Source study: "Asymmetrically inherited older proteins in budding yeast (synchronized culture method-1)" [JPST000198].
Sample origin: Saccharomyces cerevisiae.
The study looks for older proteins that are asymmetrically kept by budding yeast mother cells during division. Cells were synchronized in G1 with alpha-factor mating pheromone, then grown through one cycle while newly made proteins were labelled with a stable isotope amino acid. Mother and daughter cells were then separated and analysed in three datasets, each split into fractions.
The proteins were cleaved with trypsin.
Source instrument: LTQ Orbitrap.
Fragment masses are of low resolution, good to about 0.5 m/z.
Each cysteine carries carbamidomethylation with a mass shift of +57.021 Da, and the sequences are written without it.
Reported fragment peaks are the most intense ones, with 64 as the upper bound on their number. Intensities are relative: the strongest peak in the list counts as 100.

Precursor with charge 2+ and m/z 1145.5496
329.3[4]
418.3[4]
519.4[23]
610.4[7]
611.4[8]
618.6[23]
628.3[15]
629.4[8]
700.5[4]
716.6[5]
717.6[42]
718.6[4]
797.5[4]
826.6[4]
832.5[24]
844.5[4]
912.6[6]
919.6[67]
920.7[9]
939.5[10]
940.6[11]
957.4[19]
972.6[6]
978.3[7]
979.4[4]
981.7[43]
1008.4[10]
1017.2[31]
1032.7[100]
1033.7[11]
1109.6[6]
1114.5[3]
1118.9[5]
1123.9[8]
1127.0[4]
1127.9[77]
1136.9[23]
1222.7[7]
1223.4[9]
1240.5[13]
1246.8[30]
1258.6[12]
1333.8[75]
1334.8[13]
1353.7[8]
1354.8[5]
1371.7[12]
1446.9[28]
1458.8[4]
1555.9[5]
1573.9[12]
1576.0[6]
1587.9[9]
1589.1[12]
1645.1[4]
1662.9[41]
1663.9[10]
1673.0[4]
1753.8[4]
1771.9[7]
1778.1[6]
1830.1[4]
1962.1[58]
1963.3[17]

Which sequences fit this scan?
CPAPSDSEISTILSDVVTNER 99%

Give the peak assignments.
- y_9, 1032.7
- y_12, 1333.8
- y_8, 919.6
- y_18, 1962.1
- y_18++, 981.7
- y_6, 717.6
- y_15, 1662.9
- y_19++, 1017.2
- y_11, 1246.8
- y_13, 1446.9
- y_7, 832.5
- y_4, 519.4
- y_5, 618.6
- p-H2O++, 1136.9
- b_9, 957.4
- y_18 M+1, 1963.3
- b_6, 628.3
- b_12-H2O, 1240.5
- y_12 M+1, 1334.8
- b_12, 1258.6
- b_13, 1371.7
- b_15, 1573.9
- y_9 M+1, 1033.7
- b_9-NH3, 940.6
- b_9-H2O, 939.5
- y_19-H2O++, 1008.4
- y_15 M+1, 1663.9
- y_8 M+1, 920.7
- b_6 M+1, 629.4
- b_13-H2O, 1353.7
- b_6-NH3, 611.4
- b_6-H2O, 610.4
- b_17, 1771.9
- y_16, 1778.1
- y_18-H2O++, 972.6
- y_14, 1576.0
- b_15-H2O, 1555.9
- b_13-H2O M+1, 1354.8
- b_8, 844.5
- b_16, 1673.0
- y_6-NH3, 700.5
- b_17-H2O, 1753.8
- b_3, 329.3
- b_14, 1458.8
- y_3, 418.3
- y_6 M+1, 718.6
- b_8-H2O, 826.6